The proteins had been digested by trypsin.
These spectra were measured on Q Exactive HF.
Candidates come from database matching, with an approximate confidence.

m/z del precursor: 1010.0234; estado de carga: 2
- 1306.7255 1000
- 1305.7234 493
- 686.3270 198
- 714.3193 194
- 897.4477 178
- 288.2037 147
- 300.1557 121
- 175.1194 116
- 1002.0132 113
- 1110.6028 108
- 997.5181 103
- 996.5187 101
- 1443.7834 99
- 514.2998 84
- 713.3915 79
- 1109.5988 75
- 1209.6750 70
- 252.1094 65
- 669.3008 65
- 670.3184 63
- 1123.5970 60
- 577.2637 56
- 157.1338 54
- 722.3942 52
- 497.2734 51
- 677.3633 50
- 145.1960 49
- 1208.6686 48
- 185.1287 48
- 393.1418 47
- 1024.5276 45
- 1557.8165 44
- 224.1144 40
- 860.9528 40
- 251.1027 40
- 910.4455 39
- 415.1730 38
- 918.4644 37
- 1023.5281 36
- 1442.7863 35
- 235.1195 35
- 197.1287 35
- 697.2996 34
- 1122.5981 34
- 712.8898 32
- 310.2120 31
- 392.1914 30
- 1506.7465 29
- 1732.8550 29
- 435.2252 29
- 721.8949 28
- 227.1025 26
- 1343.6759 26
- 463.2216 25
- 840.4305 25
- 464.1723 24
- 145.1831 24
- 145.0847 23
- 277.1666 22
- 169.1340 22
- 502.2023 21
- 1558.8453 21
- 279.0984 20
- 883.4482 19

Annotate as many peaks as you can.
a2 (157.1338), int(PV-CO) (169.1340), y1 (175.1194), b2 (185.1287), int(PV) (197.1287), int(NH-CO) (224.1144), int(PE) (227.1025), int(HP) (235.1195), int(DY-CO) (251.1027), int(NH) (252.1094), int(DY) (279.0984), y2 (288.2037), b3 (300.1557), int(PVL) (310.2120), int(DYN) (393.1418), int(YNH) (415.1730), a4 (435.2252), b4 (463.2216), y4-NH3 (497.2734), y4 (514.2998), b5 (577.2637), y5 (677.3633), a6 (686.3270), b6-NH3 (697.2996), y12-H2O++ (712.8898), b6 (714.3193), y12++ (721.8949), y6 (840.4305), y7 (897.4477), b8 (910.4455), y8 (996.5187), y8 iso1 (997.5181), b9 (1023.5281), b9 iso1 (1024.5276), y9 (1109.5988), b10 (1122.5981), y10 (1208.6686), y10 iso1 (1209.6750), y11 (1305.7234), y12 (1442.7863)

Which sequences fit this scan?
AIDYNHPVLVGYYPELR
Posterior probability: 99%

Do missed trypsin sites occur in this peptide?
No missed cleavages.

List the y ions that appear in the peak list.
y1, y2, y4, y5, y6, y7, y8, y9, y10, y11 and y12.

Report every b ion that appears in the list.
b2, b3, b4, b5, b6, b8, b9 and b10.